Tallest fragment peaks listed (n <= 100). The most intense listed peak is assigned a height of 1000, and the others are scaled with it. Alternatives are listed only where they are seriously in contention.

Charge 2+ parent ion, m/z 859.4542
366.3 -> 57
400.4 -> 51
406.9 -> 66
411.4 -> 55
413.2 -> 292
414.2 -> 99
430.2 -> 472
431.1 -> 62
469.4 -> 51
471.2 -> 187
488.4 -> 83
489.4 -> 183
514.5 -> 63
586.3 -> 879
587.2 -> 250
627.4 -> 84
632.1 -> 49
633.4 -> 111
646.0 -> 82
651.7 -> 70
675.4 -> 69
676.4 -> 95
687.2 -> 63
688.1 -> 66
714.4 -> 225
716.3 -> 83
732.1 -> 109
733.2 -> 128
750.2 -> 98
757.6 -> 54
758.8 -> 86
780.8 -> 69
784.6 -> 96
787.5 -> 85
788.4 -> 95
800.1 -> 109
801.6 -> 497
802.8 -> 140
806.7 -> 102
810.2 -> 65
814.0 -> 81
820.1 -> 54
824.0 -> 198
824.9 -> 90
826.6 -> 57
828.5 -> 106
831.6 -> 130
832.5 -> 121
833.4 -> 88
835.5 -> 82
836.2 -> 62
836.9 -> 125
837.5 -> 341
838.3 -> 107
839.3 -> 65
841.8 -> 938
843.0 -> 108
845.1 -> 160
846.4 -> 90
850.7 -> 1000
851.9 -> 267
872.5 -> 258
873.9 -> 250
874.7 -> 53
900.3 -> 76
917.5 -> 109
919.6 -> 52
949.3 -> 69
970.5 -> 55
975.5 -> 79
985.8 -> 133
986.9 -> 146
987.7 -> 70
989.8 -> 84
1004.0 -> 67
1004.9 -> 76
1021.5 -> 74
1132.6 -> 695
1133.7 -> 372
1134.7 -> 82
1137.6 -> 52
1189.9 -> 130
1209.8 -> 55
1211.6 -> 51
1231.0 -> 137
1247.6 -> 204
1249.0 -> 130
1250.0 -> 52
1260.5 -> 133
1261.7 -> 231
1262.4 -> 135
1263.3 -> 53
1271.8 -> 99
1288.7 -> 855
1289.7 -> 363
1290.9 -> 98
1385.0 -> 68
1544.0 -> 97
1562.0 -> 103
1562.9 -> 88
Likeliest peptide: AAATRDFLASQGVPASR (0.99)
Modified residues: none | Chemical formula: C73H120N24O24 | Monoisotopic mass: 1716.8907 Da | Precursor mass error: +1.8 ppm | Bonds covered: 8 of 16 | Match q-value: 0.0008 | Order taken from the database: A3-R5, F7-L8, Q11-V13, P14-R17
Fragment assignments: 413.2 y4-NH3; 414.2 y4-NH3 iso1; 430.2 y4; 431.1 y4 iso1; 471.2 b5; 586.3 b6 or y6; 714.4 y7; 716.3 b7-NH3; 788.4 y15(2+); 801.6 y8; 824.0 y16(2+); 828.5 b8-H2O; 846.4 b8; 850.7 prec-H2O(2+); 872.5 y9; 917.5 b9; 1132.6 y11; 1133.7 y11 iso1; 1247.6 y12; 1288.7 b13; 1289.7 b13 iso1

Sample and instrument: The protease here was trypsin. Acquired on LTQ Orbitrap Elite. Fragment masses are of low resolution, good to about 0.5 m/z.